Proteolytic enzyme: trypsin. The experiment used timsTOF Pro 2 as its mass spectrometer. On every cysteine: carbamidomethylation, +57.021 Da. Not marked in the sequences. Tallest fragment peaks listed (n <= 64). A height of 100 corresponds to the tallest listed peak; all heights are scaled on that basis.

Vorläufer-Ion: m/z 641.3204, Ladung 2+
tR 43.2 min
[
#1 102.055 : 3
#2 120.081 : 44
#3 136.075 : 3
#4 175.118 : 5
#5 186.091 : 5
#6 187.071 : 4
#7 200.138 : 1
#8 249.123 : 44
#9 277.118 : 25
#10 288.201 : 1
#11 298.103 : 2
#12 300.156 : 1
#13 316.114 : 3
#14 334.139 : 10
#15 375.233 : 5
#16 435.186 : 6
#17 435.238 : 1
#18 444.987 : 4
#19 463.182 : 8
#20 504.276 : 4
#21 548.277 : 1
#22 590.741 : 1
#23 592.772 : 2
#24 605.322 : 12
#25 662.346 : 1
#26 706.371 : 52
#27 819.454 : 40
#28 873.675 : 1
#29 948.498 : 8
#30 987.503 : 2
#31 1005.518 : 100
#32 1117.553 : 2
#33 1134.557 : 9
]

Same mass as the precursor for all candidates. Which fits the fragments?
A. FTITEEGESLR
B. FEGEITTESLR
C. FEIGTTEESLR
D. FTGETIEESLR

B
The b and y ion matches total 6 for A, 13 for B, 8 for C and 7 for D.

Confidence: 99%
Interpreted peaks: imm. E at 102.055 | imm. F at 120.081 | y1 at 175.118 | int(EG) at 187.071 | a2 at 249.123 | b2 at 277.118 | y2 at 288.201 | int(EGE-H2O) at 298.103 | int(GEI) at 300.156 | int(EGE) at 316.114 | b3 at 334.139 | y3 at 375.233 | a4 at 435.186 | b4 at 463.182 | y4 at 504.276 | y5 at 605.322 | y6 at 706.371 | y7 at 819.454 | y8 at 948.498 | y9-H2O at 987.503 | y9 at 1005.518 | y10 at 1134.557